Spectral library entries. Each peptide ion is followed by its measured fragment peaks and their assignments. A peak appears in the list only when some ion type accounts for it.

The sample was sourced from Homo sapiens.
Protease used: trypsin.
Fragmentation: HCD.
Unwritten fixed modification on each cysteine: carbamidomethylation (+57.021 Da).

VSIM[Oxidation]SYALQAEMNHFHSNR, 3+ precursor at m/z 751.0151
pic 136.0756 / 26 imm. Y
pic 159.1130 / 23 a2
pic 173.1279 / 28 internal SI-CO
pic 175.1187 / 20 y1
pic 187.1074 / 26 b2
pic 201.1231 / 15 internal SI
pic 223.1072 / 22 internal SY-CO
pic 251.1017 / 21 internal SY
pic 282.1807 / 63 b3-H2O
pic 289.1616 / 15 y2
pic 300.1919 / 17 b3
pic 322.1385 / 41 internal SYA
pic 376.1930 / 68 y3
pic 513.2525 / 100 y4
pic 621.7720 / 17 y10^2
pic 660.3201 / 71 y5
pic 677.2900 / 25 y11-NH3^2
pic 742.3441 / 24 y12^2
pic 777.8611 / 21 y13^2
pic 797.3790 / 37 y6
pic 859.3873 / 16 y14^2
pic 894.4014 / 24 y7-NH3
pic 902.9089 / 29 y15^2
pic 911.4153 / 56 y7
pic 944.4344 / 29 y16-CH4SO^2
pic 976.4267 / 23 y16^2
pic 976.9293 / 35 y16^2+i
pic 1042.4584 / 22 y8
pic 1171.5023 / 24 y9
pic 1242.5483 / 31 y10
P(correct): 99%

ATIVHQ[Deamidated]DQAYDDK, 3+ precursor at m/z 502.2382
pic 110.0719 / 25 imm. H
pic 129.1026 / 17 y1-H2O
pic 130.0867 / 12 y1-NH3
pic 136.0760 / 12 imm. Y
pic 145.0977 / 47 a2
pic 147.1131 / 23 y1
pic 173.0923 / 33 b2
pic 237.1350 / 24 internal VH
pic 262.1408 / 79 y2
pic 268.1663 / 12 b3-H2O
pic 350.2202 / 14 internal IVH
pic 377.1692 / 23 y3
pic 540.2338 / 30 y4
pic 552.2227 / 7 y9-NH3^2
pic 560.7355 / 100 y9^2
pic 610.2690 / 34 y10^2
pic 666.8129 / 24 y11^2
pic 717.3338 / 15 y12^2
pic 739.3239 / 12 y6
pic 854.3500 / 24 y7
pic 965.3880 / 13 y8-H2O
pic 983.3959 / 39 y8
pic 1120.4585 / 20 y9
P(correct): 98%